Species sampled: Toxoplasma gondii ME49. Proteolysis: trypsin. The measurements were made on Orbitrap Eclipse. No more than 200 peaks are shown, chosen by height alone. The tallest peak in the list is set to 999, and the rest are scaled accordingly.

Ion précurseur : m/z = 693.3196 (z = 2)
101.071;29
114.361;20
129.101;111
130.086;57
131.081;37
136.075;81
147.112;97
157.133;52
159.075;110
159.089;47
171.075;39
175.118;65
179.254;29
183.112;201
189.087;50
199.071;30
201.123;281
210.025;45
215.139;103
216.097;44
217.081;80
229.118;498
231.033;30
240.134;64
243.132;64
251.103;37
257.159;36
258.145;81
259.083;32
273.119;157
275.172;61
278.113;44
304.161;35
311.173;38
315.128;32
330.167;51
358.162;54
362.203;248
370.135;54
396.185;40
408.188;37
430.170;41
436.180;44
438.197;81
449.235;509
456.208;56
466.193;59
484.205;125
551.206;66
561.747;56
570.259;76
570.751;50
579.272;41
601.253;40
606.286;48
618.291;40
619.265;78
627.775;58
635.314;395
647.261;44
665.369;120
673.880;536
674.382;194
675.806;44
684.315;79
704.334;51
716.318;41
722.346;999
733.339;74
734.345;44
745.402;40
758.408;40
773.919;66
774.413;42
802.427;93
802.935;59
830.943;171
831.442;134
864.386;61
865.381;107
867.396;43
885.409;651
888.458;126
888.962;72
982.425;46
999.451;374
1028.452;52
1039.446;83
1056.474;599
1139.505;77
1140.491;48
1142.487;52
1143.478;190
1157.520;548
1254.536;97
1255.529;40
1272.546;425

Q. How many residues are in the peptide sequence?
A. The peptide has 12 residues.

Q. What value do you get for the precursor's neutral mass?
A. Applying (m/z − 1.00728) × 2 yields 1384.625 Da.

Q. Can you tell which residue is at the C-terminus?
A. K, that is, lysine.

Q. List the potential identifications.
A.
1) LDTGNYSWSSQK, probability 99%

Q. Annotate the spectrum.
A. 101.071 is immonium Q, 129.101 is y_1-H2O, 130.086 is y_1-NH3, 131.081 is int. TG-CO, 136.075 is immonium Y, 147.112 is y_1, 159.075 is int. TG, 159.089 is immonium W, 189.087 is int. DT-CO, 199.071 is int. DT-H2O, 201.123 is a_2, 216.097 is int. SQ, 217.081 is int. DT, 229.118 is b_2, 251.103 is int. YS, 257.159 is y_2-H2O, 258.145 is y_2-NH3, 273.119 is int. TGN, 275.172 is y_2, 278.113 is int. NY, 330.167 is b_3, 362.203 is y_3, 436.180 is int. TGNY, 449.235 is y_4, 484.205 is b_5-NH3, 570.259 is y_10-H2O 2+, 570.751 is y_10-NH3 2+, 618.291 is y_5-NH3, 627.775 is y_11-H2O 2+, 635.314 is y_5, 647.261 is b_6-NH3, 684.315 is parent-H2O 2+, 704.334 is y_6-H2O, 722.346 is y_6, 867.396 is y_7-H2O, 885.409 is y_7, 982.425 is y_8-NH3, 999.451 is y_8, 1039.446 is y_9-NH3, 1056.474 is y_9, 1139.505 is y_10-H2O, 1140.491 is y_10-NH3, 1157.520 is y_10, 1254.536 is y_11-H2O, 1255.529 is y_11-H2O M+1, 1272.546 is y_11

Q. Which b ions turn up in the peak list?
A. b2 and b3.